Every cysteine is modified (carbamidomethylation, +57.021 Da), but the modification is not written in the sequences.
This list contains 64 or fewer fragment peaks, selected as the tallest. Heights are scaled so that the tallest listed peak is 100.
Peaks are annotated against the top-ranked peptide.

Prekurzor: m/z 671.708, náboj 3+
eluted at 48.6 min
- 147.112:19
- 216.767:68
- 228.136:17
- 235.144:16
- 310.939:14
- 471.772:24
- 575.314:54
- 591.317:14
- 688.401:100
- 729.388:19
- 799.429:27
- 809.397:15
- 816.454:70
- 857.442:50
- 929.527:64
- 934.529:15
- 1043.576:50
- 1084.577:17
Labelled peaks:
147.112	y1 +K
575.314	y5
688.401	y6 +L
816.454	y7 +Q
929.527	y8 +L
1043.576	y9 +N
729.388	b6
857.442	b7 +Q
1084.577	b9 +IN
799.429	y7-NH3
228.136	int. IN
Candidate: SDKRLEQINLQLNQSVK 99%
Mods: none | Chemical formula: C85H149N27O29 | Explained intensity: 75% | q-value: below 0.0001 | Organism: Streptococcus mutans

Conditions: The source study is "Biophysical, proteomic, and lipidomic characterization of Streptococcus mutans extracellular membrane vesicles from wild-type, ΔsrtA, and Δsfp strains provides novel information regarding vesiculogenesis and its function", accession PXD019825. Biological source: Streptococcus mutans serotype C. Proteins were proteolysed with trypsin. Analysis was carried out on Q Exactive HF.